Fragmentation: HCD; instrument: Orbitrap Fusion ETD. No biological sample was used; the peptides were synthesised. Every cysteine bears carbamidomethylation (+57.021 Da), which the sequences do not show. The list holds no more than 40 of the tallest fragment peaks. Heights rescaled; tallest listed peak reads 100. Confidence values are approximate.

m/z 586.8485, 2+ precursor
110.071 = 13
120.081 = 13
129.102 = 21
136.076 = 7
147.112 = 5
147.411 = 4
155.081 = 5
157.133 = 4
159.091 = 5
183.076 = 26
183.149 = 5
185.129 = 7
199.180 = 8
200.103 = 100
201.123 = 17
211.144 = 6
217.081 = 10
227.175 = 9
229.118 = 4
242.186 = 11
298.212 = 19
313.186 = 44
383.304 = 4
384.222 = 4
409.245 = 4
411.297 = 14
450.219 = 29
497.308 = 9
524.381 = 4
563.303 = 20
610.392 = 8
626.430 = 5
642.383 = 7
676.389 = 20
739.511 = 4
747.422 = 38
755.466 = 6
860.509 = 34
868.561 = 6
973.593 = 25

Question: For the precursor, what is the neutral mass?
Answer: 1171.682 Da; that is (m/z − 1.00728) times 2.

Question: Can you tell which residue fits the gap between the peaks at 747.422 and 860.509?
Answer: The gap equals 113.087 and corresponds to leucine or isoleucine (L/I), which has a residue mass of 113.084.

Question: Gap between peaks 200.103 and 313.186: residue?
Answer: The gap comes to 113.083. The residue that fits is leucine or isoleucine (L/I), residue mass 113.084.

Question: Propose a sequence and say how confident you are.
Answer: {"AQILALLKSES": "near certain, 99%"}

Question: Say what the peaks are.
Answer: 157.133 (int LA-CO); 183.076 (b2-NH3); 185.129 (int LA); 199.180 (int IL-CO); 200.103 (b2); 217.081 (y2-H2O); 227.175 (int IL); 242.186 (int LK); 298.212 (int ILA); 313.186 (b3); 409.245 (b4-NH3); 411.297 (int ILAL); 450.219 (y4); 497.308 (b5); 563.303 (y5); 610.392 (b6); 676.389 (y6); 747.422 (y7); 860.509 (y8); 973.593 (y9)

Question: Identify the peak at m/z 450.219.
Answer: The ion at m/z 450.219 is y4, corresponding to the last 4 residues (KSES), charge 1+.

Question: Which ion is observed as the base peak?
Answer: That peak, m/z 200.103, is b2: the first 2 residues (AQ), charge 1+.

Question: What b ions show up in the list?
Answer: b2, b3, b5 and b6.

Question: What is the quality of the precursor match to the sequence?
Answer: The error is +1.0 ppm relative to the theoretical m/z of 586.8479.